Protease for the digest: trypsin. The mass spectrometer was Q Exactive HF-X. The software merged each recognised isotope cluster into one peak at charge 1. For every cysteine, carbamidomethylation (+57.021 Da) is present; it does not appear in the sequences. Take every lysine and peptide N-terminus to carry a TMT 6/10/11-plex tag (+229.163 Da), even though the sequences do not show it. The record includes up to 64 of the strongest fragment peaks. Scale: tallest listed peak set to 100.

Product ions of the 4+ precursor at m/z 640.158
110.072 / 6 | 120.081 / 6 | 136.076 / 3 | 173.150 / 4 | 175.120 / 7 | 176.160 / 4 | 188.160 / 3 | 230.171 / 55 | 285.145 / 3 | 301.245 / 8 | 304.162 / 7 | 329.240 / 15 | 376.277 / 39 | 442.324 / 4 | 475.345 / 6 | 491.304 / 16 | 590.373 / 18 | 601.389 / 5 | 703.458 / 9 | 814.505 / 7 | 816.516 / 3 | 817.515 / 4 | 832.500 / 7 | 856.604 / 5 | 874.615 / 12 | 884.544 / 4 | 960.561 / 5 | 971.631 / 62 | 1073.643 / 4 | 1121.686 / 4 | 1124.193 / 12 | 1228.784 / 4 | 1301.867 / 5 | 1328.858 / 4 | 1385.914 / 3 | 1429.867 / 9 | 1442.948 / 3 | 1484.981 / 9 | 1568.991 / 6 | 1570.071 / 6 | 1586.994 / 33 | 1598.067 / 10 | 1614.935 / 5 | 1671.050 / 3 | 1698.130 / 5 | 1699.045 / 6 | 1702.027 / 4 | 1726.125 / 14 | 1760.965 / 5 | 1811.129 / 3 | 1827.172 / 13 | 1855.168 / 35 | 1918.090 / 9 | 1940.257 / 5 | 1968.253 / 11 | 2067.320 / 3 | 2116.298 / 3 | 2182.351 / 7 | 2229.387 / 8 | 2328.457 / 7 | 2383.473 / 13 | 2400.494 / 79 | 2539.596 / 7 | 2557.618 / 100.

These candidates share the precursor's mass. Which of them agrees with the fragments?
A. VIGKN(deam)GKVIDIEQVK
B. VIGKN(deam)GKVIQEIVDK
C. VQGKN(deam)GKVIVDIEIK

Answer B: VIGKN(deam)GKVIQEIVDK. For the b and y ions, the match counts are 16 for A, 23 for B and 4 for C.

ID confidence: confident
Fragment assignments: 376.277 = y1 +K | 491.304 = y2 +D | 590.373 = y3 +V | 703.458 = y4 +I | 832.500 = y5 +E | 960.561 = y6 +Q | 1073.643 = y7 +I | 1586.994 = y10 +GKV | 1702.027 = y11 +N(deam) | 2116.298 = y13 +GK | 2229.387 = y14 +I | 329.240 = b1 +V | 442.324 = b2 +I | 856.604 = b4 +GK | 971.631 = b5 +N(deam) | 1385.914 = b7 +GK | 1484.981 = b8 +V | 1598.067 = b9 +I | 1726.125 = b10 +Q | 1855.168 = b11 +E | 1968.253 = b12 +I | 2067.320 = b13 +V | 2182.351 = b14 +D | 1568.991 = y10-H2O | 301.245 = a1 | 1570.071 = a9 | 1698.130 = a10 | 1827.172 = a11 | 1940.257 = a12 | 2557.618 = parent | 230.171 = whole tag